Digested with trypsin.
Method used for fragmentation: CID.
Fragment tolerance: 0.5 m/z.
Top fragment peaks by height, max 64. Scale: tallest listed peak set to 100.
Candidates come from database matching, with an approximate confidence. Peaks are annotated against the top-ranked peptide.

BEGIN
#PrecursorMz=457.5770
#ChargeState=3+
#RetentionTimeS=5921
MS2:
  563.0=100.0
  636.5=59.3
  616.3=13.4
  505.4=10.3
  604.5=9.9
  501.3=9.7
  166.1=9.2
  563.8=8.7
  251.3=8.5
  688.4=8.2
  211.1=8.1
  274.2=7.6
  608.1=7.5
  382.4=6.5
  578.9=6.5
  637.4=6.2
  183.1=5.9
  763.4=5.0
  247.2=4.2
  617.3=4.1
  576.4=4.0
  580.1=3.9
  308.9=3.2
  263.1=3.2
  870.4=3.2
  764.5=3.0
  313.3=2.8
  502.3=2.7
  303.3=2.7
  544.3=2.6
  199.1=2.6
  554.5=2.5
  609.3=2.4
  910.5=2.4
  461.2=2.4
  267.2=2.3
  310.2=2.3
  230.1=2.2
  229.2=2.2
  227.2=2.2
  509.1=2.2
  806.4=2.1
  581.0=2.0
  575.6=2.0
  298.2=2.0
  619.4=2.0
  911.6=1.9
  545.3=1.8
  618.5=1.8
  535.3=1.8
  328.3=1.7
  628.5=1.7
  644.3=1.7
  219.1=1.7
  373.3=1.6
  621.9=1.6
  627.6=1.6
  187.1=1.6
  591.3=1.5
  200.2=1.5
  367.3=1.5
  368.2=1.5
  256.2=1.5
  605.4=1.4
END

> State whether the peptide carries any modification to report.
Yes, it is modified: oxidation on M2.

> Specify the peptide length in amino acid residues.
11 residues in total.

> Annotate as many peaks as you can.
229.2 b2-H2O
247.2 b2
251.3 y4++
308.9 y5++
382.4 y6++
461.2 b4
501.3 y4
502.3 y4 isotope
505.4 y8++
563.0 y9++
608.1 b5
609.3 b5 isotope
616.3 y5
617.3 y5 isotope
636.5 y10++
763.4 y6
764.5 y6 isotope
870.4 b7
910.5 y7

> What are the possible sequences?
1. VM[+15.9949]DVFFDVVRK, probability 99%

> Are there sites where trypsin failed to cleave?
1, on the C-terminal side of R10.

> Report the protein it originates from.
ABC transporter ATP-binding protein (B9G79_16610, A0A1Z3NC70, Bdellovibrio bacteriovorus), residues 179 to 189.

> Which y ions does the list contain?
y4, y5, y6, y7, y8, y9 and y10.